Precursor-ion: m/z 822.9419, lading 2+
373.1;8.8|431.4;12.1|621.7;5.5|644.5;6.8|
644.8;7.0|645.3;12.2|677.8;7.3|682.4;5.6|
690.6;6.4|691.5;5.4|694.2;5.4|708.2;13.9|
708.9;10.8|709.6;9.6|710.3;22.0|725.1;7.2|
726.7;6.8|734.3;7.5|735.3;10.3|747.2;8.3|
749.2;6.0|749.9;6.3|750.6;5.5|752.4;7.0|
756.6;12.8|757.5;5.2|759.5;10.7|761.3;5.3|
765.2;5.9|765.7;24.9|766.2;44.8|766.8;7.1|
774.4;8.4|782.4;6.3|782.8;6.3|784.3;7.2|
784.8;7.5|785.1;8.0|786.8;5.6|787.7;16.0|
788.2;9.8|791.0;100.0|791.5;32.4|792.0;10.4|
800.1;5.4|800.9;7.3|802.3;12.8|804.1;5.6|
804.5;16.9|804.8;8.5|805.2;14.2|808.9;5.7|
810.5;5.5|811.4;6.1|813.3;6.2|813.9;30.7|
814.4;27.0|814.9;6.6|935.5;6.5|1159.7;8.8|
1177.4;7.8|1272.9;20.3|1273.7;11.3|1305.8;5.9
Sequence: LLIQNQDEM(+15.99)LKAGR
Probability correct: 50%
Other possibilities: LLIQNQDEM(+15.99)IKAGR (50%)
Observed mass: 1643.869 Da
What each peak is, taking the likeliest candidate:
m/z 431.4: y4
m/z 682.4: a6
m/z 710.3: b6 or y12²⁺
m/z 766.2: y13²⁺
m/z 813.9: precursor-H2O²⁺
m/z 935.5: y8
m/z 1177.4: y10
m/z 1305.8: y11

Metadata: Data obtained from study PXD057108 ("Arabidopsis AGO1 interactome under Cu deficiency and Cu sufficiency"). The sample was obtained from Arabidopsis thaliana. Conditions of this sample: strain: Col-0; material: seedlings; time: 12 days growth; extract: Strep-Tactin affinity purification of TST-AGO1 complexes. The protease used was trypsin. The peptide ions were fragmented by CID; the mass spectrometer was Orbitrap Fusion. Low-resolution MS/MS; allow 0.5 m/z on fragment masses.